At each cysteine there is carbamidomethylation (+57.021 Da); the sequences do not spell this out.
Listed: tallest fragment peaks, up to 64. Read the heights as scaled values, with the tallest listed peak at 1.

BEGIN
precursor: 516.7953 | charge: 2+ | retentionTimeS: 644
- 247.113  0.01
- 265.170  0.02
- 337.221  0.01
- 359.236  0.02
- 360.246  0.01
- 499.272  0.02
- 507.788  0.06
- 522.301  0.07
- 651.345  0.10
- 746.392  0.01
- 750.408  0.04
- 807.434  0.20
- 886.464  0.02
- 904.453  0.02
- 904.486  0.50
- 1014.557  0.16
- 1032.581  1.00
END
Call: KPGVEYALR
Assignment confidence: near certain, 99%
Other contenders: none in contention
Modifications: none; Calculated monoisotopic mass: 1031.5764 Da; Precursor error: -0.3 ppm; Intensity explained: 88%; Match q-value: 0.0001; Protein match: beta-galactosidase (Amuc_0824, B2UQC2); Taxon: Akkermansia muciniphila; Stretches of unproven order: A7-R9
Fragment assignments: y3 (359.236), precursor-H2O(2+) (507.788), y4 (522.301), y5 (651.345), y6 (750.408), y7 (807.434), y8-H2O (886.464), y8 (904.486), precursor (1032.581)

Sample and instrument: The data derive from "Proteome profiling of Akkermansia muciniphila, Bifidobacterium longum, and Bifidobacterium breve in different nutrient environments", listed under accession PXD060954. Organism of origin: Akkermansia muciniphila ATCC BAA-835. Conditions of this sample: strain: ATCC BAA-835; treatment: monoculture; medium: BHI base medium; material: cell pellet; time: 24 h. The enzyme used for digestion was trypsin. Recorded on timsTOF Pro.